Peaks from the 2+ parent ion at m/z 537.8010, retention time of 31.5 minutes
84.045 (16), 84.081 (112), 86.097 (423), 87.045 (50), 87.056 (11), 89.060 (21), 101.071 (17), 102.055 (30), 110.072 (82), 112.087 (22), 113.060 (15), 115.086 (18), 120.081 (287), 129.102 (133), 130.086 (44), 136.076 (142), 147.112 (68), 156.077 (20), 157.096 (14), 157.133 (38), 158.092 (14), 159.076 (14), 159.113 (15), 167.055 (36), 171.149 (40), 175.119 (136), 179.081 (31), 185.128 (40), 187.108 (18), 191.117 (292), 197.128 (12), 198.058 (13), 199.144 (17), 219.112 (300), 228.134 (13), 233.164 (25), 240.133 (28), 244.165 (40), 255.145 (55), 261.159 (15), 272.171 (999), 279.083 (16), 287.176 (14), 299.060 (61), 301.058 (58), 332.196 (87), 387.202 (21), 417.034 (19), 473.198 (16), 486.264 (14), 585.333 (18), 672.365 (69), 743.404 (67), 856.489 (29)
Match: AFLASVVDPR
Conf.: secure
Modified residues: none
Molecular formula: C49H79N13O14
Calculated mass: 1073.5869 Da
Intensity explained: 73%
Bond coverage: 8 of 9
Order not shown by the fragments: A1-F2
Interpreted peaks:
| m/z | ion |
|---|---|
| 272.171 | y2 |
| 86.097 | imm(L/I) |
| 219.112 | b2 |
| 191.117 | a2 |
| 120.081 | imm(F) |
| 175.119 | y1 |
| 332.196 | b3 |
| 672.365 | y6 |
| 743.404 | y7 |
| 255.145 | y2-17 |
| 185.128 | int. LA |
| 171.149 | int. VV-28 |
| 157.133 | int. LA-28 |
| 856.489 | y8 |
| 233.164 | int. FL-28 |
| 112.087 | imm(R-17) |
| 387.202 | y3 |
| 187.108 | int. SV |
| 585.333 | y5 |
| 199.144 | int. VV |
| 159.113 | int. SV-28 |
| 261.159 | int. FL |
| 159.076 | int. AS |
| 486.264 | y4 |
| 158.092 | y1-17 |

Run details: Species sampled: Homo sapiens. Fragmentation method: HCD.